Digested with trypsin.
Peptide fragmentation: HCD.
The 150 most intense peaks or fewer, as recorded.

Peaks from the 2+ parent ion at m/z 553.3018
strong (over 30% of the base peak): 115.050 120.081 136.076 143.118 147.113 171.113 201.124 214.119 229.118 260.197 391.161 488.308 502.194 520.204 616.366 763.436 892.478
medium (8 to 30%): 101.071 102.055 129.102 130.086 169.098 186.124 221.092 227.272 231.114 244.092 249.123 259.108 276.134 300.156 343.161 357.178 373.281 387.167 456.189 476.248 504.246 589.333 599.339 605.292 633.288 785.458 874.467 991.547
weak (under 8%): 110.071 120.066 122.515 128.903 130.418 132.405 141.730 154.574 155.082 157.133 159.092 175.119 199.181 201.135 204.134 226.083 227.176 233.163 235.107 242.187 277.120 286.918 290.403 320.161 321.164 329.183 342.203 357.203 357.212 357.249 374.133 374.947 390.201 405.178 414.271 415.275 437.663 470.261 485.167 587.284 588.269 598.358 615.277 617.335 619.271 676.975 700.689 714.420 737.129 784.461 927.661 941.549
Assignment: [+43.0058]-AVEFQDILK [very likely]
Modified residues: carbamylation on the N-terminus
Elemental formula: C50H80N12O16
Mass error: +6.8 ppm
Bond coverage: 8 of 8
Measured neutral mass: 1104.589 Da
Residues the ladder does not order: none
Marked peaks:
147.11,y_1 +K
260.20,y_2 +L
373.28,y_3 +I
488.31,y_4 +D
616.37,y_5 +Q
763.44,y_6 +F
892.48,y_7 +E
991.55,y_8 +V
115.05,b_1 +[+43.0058]-A
214.12,b_2 +V
343.16,b_3 +E
129.10,y_1-H2O
130.09,y_1-NH3
242.19,y_2-H2O
598.36,y_5-H2O
599.34,y_5-NH3
874.47,y_7-H2O
186.12,a_2
199.18,internal IL-CO
201.12,internal VE-CO
227.18,internal IL
229.12,internal VE
244.09,internal QD
249.12,internal EF-CO
259.11,internal EF-H2O
276.13,internal FQ
277.12,internal EF
342.20,internal DIL
357.18,internal QDI
387.17,internal EFQ-H2O
391.16,internal FQD
405.18,internal EFQ
470.26,internal QDIL
504.25,internal VEFQ
520.20,internal EFQD
101.07,immonium Q
102.06,immonium E
120.08,immonium F